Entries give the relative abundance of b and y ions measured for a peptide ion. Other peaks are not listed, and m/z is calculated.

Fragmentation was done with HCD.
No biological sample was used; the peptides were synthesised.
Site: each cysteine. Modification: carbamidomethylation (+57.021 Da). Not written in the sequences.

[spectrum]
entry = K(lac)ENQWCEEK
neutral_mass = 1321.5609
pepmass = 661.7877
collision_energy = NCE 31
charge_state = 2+
  mass/charge abundance (%)           Ion
      147.113            79            y1
      276.155            52            y2
      330.166           100            b2
      405.198            33            y3
      444.209            51            b3
      459.692             7          b6++
      572.267            30            b4
      758.347             7            b5
      918.377             4            b6
     1122.452             1            y8

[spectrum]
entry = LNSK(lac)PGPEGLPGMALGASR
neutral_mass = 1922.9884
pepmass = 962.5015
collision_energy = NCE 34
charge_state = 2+
  mass/charge abundance (%)           Ion
      175.119             7            y1
      228.134            12            b2
      315.166             8            b3
      390.210             3            y4
      503.294             3            y5
      515.279             2         y11++
      515.282             2            b4
      574.331             3            y6
      628.327             3         y13++
      705.364            24         y15++
      705.371            24            y7
      762.393             4            y8
      805.422             3         y16++
      859.445            55            y9
      972.530             2           y10
     1029.551            16           y11
     1255.646            11           y13
     1312.668            10           y14
     1409.721           100           y15

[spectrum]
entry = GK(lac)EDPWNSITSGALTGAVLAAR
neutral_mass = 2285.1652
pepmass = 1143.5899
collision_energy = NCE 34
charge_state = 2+
  mass/charge abundance (%)           Ion
      175.119            23            y1
      246.156             8            y2
      258.145            25            b2
      317.193            13            y3
      387.187             9            b3
      430.277            21            y4
      502.214             5            b4
      529.346             6            y5
      599.267             4            b5
      600.383             4            y6
      657.404            15            y7
      758.452            16            y8
      785.346             5            b6
      871.536            15            y9
      942.573            11           y10
      986.421             3            b8
      999.595            39           y11
     1086.627            44           y12
     1099.505             3            b9
     1187.674           100           y13
     1300.758            32           y14
     1387.790            41           y15
     1501.833            29           y16
     1687.913             5           y17
     1784.965            11           y18

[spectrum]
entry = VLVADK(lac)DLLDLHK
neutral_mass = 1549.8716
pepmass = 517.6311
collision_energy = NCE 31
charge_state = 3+
  mass/charge abundance (%)           Ion
      147.113            54            y1
      213.160           100            b2
      284.172            59            y2
      312.228             6            b3
      313.187             5          y5++
      349.708             3          b6++
      383.265             2            b4
      397.256            14            y3
      512.283            44            y4
      527.301            40          y8++
      584.814            21          y9++
      620.333            43         y10++
      625.367            38            y5
      634.361             1         b11++
      669.867            22         y11++
      698.408             1            b6
      726.409             8         y12++
      738.451            16            y6
      813.435             8            b7
      853.478            35            y7
     1053.594            16            y8
     1168.621            11            y9
     1239.658             8           y10

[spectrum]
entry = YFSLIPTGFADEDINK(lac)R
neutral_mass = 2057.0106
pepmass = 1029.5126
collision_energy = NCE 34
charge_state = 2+
  mass/charge abundance (%)           Ion
      175.119            22            y1
      311.139            31            b2
      398.171            34            b3
      489.278             4            y3
      602.362            27            y4
      717.389             9            y5
      846.432            25            y6
      961.458             7            y7
     1032.496            10            y8
     1179.564             4            y9
     1236.585            14           y10
     1337.633             7           y11
     1434.686           100           y12
     1547.770             4           y13
     1747.886             3           y15

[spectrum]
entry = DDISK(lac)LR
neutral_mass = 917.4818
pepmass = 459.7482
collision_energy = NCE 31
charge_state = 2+
  mass/charge abundance (%)           Ion
      175.119            35            y1
      231.061            24            b2
      288.203            18            y2
      316.150             4          b5++
      344.145             5            b3
      344.721             4          y5++
      431.177             3            b4
      488.319            24            y3
      575.351           100            y4
      631.293             1            b5
      688.435            27            y5
      744.377             2            b6
      803.462             1            y6

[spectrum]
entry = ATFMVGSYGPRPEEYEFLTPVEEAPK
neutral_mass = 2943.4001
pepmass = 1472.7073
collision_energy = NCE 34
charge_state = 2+
  mass/charge abundance (%)           Ion
      147.113            23            y1
      173.092             2            b2
      244.166           100            y2
      315.203            35            y3
      320.160            10            b3
      444.245            16            y4
      451.201            10            b4
      550.269             5            b5
      573.288            14            y5
      607.291             2            b6
      694.323             2            b7
      769.409            43            y7
      870.457             9            y8
     1130.609             2           y10
     1167.562             5           b11
     1169.566             3         y20++
     1393.657             4           b13
     1522.699             3           b14
     1814.805             3           b16
     1961.874             3           b17

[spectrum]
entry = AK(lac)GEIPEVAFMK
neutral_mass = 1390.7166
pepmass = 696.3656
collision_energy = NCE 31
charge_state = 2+
  mass/charge abundance (%)           Ion
      147.113            93            y1
      272.160            89            b2
      278.153             6            y2
      329.182            32            b3
      399.206            58          b7++
      425.222            51            y3
      458.225            34            b4
      496.259            40            y4
      571.309             4            b5
      595.327            22            y5
      668.361            15            b6
      724.370            12            y6
      797.404             3            b7
      821.423           100            y7
      934.507            29            y8
     1063.549            14            y9
     1114.578             2           b10
     1120.571            89           y10
     1320.687             3           y11

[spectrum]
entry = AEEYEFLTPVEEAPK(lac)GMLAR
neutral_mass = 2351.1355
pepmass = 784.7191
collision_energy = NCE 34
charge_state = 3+
  mass/charge abundance (%)           Ion
      175.119            19            y1
      201.087            21            b2
      246.156             3            y2
      330.130            13            b3
      359.240             5            y3
      422.739            47          y7++
      458.258             2          y8++
      490.281             3            y4
      493.193             5            b4
      547.302            23            y5
      622.235             4            b5
      685.361             7         y12++
      735.885             2         y13++
      747.418            12            y6
      769.304             4            b6
      844.471           100            y7
      882.388             3            b7
      915.508            28            y8
      983.436             4            b8
     1044.551            21            y9
     1173.593            25           y10
     1272.662             4           y11
     1369.714            14           y12
     1470.762             2           y13

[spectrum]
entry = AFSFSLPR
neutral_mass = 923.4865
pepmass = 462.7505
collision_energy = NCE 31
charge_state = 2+
  mass/charge abundance (%)           Ion
      175.119            14            y1
      219.113            26            b2
      272.172            15            y2
      306.145             8            b3
      310.182             2          y5++
      385.256             7            y3
      453.213             1            b4
      472.288            41            y4
      540.245             1            b5
      619.356            26            y5
      653.329             1            b6
      706.388           100            y6
      750.382             1            b7
      853.457             2            y7

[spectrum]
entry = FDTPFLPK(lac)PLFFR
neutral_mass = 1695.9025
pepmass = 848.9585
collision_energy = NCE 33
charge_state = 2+
  mass/charge abundance (%)           Ion
      175.119             3            y1
      263.103             8            b2
      322.187             2            y2
      364.150             3            b3
      440.258             1          y6++
      461.203             2            b4
      469.256             2            y3
      488.784             8          y7++
      545.326             3          y8++
      582.340             1            y4
      608.271             1            b5
      667.387             1         y10++
      679.393            15            y5
      717.911             1         y11++
      721.356             1            b6
      879.509             3            y6
      976.561           100            y7
     1018.524             1            b8
     1089.646            16            y8
     1236.714             8            y9
     1333.767            14           y10
     1434.814             1           y11
     1549.841             1           y12

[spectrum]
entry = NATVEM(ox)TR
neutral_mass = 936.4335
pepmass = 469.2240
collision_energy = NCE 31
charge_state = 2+
  mass/charge abundance (%)           Ion
      175.119            11            y1
      186.087            47            b2
      276.167             7            y2
      276.626             2          y4++
      287.135             9            b3
      326.160            17          y5++
      376.684             7          y6++
      386.203             3            b4
      412.203             2          y7++
      423.202            10            y3
      515.246             1            b5
      552.245            62            y4
      651.313            68            y5
      752.361           100            y6
      763.329             1            b7
      823.398             5            y7